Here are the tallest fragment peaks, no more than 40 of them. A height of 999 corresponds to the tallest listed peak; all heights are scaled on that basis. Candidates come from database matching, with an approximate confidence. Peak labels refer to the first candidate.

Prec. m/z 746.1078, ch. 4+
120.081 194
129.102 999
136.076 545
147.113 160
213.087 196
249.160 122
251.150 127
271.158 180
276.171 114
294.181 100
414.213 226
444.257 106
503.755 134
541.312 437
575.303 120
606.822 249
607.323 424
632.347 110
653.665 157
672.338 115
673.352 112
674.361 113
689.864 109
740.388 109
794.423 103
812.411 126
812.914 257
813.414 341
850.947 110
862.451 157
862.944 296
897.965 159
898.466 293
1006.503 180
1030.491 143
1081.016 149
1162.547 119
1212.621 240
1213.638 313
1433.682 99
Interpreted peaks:
  147.113 y1 +K
  632.347 y5
  689.864 y12^2+
  740.388 y13^2+ +T
  862.944 y15^2+ +NM
  1030.491 y18^2+ +GDY
  1081.016 y19^2+ +T
  1162.547 y20^2+ +Y
  575.303 y10-NH3^2+
  129.102 a2
  136.076 Imm-Y
Candidate: VGSESVVYTGDYNMTPDRHLGAAWIDK, very likely
Modifications: none; Formula: C131H197N35O43S; Theoretical neutral mass: 2980.4025 Da; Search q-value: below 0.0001; Protein's organism: Homo sapiens; Observed mass: 2980.402 Da
Further peaks fit a co-eluting peptide: YLHLFKPGEGSPDMGGAIAFK/3 at m/z 745.71, with y2 294.181, b3 414.213, y8 794.423, y10 1006.503, y15 1433.682

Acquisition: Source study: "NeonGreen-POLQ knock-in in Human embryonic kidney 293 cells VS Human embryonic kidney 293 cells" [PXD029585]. The sample material stems from Homo sapiens. Experimental condition: strain: HEK-293T; material: nuclear extract; extract: mNeonGreen-Trap immunoprecipitation. Proteolysis: trypsin. Peptides were fragmented with HCD and the spectra were recorded on Orbitrap Exploris 480.